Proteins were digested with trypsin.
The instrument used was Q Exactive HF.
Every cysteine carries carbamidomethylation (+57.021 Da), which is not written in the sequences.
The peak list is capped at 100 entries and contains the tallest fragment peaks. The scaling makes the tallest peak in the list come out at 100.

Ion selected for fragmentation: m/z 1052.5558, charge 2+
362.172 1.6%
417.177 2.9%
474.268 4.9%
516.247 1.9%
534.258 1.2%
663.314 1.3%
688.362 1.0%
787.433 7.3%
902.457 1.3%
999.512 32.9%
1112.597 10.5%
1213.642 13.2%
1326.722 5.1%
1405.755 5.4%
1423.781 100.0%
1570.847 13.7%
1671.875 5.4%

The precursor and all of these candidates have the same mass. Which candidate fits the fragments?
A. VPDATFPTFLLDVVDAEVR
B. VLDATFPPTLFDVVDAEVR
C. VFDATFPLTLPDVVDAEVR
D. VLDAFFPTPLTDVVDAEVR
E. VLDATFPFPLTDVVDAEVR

C, VFDATFPLTLPDVVDAEVR. b and y ions with a match: 4 for A, 4 for B, 12 for C, 5 for D and 5 for E.

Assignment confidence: very strong
Marked peaks: 1423.781 = y_13, 999.512 = y_9, 1570.847 = y_14, 1213.642 = y_11, 1112.597 = y_10, 787.433 = y_7, 1326.722 = y_12, 474.268 = y_4, 516.247 = b_5-H2O, 362.172 = b_3, 663.314 = b_6-H2O, 902.457 = y_8, 534.258 = b_5, 688.362 = y_6